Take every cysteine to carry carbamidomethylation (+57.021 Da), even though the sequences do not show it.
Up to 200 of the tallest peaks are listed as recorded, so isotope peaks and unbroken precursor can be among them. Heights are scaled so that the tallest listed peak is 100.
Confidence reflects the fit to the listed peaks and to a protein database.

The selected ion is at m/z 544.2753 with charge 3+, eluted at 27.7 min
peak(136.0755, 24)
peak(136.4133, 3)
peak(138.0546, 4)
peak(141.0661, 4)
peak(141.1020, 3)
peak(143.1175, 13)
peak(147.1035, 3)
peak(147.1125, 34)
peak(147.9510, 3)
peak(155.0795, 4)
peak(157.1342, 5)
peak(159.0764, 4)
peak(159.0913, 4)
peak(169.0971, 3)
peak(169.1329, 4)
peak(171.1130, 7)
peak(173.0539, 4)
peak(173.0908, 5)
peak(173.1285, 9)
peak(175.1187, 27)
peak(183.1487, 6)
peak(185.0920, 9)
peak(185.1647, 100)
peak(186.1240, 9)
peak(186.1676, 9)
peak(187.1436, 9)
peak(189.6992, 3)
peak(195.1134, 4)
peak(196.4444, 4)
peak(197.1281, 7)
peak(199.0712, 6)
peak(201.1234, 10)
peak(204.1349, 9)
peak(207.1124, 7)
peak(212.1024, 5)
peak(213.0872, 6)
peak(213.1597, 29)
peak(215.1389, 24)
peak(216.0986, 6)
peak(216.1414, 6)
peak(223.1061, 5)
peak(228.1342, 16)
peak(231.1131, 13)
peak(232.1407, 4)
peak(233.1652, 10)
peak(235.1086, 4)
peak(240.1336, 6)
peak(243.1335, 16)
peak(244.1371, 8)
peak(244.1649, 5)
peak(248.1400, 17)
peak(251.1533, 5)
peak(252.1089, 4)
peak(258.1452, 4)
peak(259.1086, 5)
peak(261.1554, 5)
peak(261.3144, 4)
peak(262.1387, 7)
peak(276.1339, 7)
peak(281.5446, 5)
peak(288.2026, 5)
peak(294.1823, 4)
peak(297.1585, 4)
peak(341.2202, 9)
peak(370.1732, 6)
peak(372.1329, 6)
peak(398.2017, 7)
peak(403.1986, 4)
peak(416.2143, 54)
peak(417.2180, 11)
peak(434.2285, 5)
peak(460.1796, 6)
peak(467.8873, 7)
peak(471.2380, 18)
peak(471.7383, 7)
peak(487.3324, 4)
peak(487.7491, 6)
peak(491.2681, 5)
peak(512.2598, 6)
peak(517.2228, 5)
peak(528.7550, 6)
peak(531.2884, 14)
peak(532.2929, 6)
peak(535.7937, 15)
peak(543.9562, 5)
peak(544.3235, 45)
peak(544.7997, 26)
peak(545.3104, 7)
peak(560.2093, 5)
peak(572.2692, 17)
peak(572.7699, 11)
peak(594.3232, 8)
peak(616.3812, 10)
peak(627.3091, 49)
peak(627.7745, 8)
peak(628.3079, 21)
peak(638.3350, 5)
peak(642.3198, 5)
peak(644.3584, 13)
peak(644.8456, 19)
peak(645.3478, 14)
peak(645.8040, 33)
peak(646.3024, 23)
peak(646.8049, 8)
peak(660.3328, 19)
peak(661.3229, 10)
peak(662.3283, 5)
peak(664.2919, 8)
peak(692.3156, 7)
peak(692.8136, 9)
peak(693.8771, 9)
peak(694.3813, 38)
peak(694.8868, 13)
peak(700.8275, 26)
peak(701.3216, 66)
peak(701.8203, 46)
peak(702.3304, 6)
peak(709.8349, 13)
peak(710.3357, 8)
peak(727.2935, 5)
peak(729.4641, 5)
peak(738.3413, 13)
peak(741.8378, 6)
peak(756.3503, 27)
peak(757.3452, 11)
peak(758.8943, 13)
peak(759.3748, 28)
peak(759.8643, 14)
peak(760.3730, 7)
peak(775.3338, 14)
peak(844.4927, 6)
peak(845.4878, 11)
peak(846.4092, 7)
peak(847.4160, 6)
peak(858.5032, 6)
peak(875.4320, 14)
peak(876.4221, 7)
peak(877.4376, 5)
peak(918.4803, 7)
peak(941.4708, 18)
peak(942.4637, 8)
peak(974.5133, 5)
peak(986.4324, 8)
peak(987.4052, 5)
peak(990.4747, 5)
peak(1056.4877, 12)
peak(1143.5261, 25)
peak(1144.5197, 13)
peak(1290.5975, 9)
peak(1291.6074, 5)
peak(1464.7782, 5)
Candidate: IVQFSDGKEPNPGDK (99%)
Modifications: none | Matched intensity: 48% | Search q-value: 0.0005 | Order taken from the database: G7-K8, P10-N11, P12-G13
Peaks accounted for: 147.1125 [y1]; 262.1387 [y2]; 416.2143 [y4]; 627.3091 [y6]; 756.3503 [y7]; 941.4708 [y9]; 471.2380 [y9^2]; 1056.4877 [y10]; 528.7550 [y10^2]; 1143.5261 [y11]; 572.2692 [y11^2]; 1290.5975 [y12]; 645.8040 [y12^2]; 709.8349 [y13^2]; 759.3748 [y14^2]; 213.1597 [b2]; 341.2202 [b3]; 398.2017 [y4-H2O]; 738.3413 [y7-H2O]; 370.1732 [y7-NH3^2]; 700.8275 [y13-H2O^2]; 701.3216 [y13-NH3^2]; 185.1647 [a2]; 173.0539 [int(DG)]; 186.1240 [int(GK)]; 207.1124 [int(FS-CO)]; 212.1024 [int(PN)]; 228.1342 [int(VQ)]; 235.1086 [int(FS)]; 240.1336 [int(KE-H2O)]; 248.1400 [int(QF-CO)]; 258.1452 [int(KE)]; 276.1339 [int(QF)]; 186.1676 [a2 iso1]; 417.2180 [y4 iso1]; 471.7383 [y9^2 iso1]; 572.7699 [y11^2 iso1]; 628.3079 [y6 iso1]; 646.3024 [y12^2 iso1]; 646.8049 [y12^2 iso2]; 701.8203 [y13-NH3^2 iso1]; 710.3357 [y13^2 iso1]; 1144.5197 [y11 iso1]; 1291.6074 [y12 iso1]

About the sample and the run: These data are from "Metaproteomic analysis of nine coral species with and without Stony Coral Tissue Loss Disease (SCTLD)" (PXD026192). Protease used: trypsin. Instrument: Orbitrap Fusion Lumos.